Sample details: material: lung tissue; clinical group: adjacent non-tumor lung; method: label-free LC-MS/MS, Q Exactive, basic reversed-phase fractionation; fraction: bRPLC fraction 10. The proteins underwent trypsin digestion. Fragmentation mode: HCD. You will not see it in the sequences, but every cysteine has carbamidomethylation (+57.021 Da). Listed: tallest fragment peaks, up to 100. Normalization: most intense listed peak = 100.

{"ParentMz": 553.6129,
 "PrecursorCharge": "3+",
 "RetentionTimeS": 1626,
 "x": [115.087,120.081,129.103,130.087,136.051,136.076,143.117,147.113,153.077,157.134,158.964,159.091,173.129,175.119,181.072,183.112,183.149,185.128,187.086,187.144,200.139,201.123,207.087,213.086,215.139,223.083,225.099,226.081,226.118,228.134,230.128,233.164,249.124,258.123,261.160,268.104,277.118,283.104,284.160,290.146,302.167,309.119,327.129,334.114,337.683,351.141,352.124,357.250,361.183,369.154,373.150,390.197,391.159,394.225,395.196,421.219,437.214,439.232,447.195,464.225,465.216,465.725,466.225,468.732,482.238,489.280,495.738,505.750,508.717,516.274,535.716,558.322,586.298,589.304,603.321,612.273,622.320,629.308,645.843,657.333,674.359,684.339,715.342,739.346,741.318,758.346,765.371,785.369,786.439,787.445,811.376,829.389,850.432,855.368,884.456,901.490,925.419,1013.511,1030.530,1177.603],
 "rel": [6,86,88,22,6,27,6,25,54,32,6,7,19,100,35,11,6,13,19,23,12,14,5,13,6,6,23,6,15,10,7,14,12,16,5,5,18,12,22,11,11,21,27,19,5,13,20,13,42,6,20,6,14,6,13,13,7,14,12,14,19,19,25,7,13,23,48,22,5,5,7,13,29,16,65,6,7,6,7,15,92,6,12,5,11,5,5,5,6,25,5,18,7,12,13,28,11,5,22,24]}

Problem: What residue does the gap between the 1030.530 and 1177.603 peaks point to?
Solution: The residue mass of phenylalanine (F) is 147.068, which matches the gap of 147.073.

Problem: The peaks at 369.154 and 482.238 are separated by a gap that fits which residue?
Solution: Observed 113.084, residue mass 113.084, matched to leucine or isoleucine (L/I).

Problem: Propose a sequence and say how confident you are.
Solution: {"[Carbamyl]-HSTIFENLANKADR": 0.99}

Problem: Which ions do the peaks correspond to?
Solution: 175.12 (y1), 674.36 (y6), 120.08 (imm(F)), 603.32 (y5), 153.08 (a1), 361.18 (y3), 181.07 (b1), 157.13 (int(LA-CO)), 586.30 (y5-NH3), 901.49 (y8), 787.45 (y7), 1177.60 (y10), 489.28 (y4), 187.14 (int(TI-CO)), 1030.53 (y9), 373.15 (int(FEN-H2O)), 277.12 (int(FE)), 589.30 (y10++), 657.33 (y6-NH3), 233.16 (int(IF-CO)), 391.16 (int(FEN)), 464.23 (b4-H2O), 185.13 (int(LA)), 351.14 (b3-H2O), 884.46 (y8-NH3), 482.24 (b4), 249.12 (int(FE-CO)), 855.37 (b7-NH3), 200.14 (int(KA)), 302.17 (y5++), 290.15 (y2), 228.13 (int(NL)), 645.84 (y11++), 629.31 (b5), 394.23 (y7++), 215.14 (int(TI)), 369.15 (b3), 337.68 (y6++), 268.10 (b2), 1013.51 (y9-NH3), 261.16 (int(IF)), 758.35 (b6)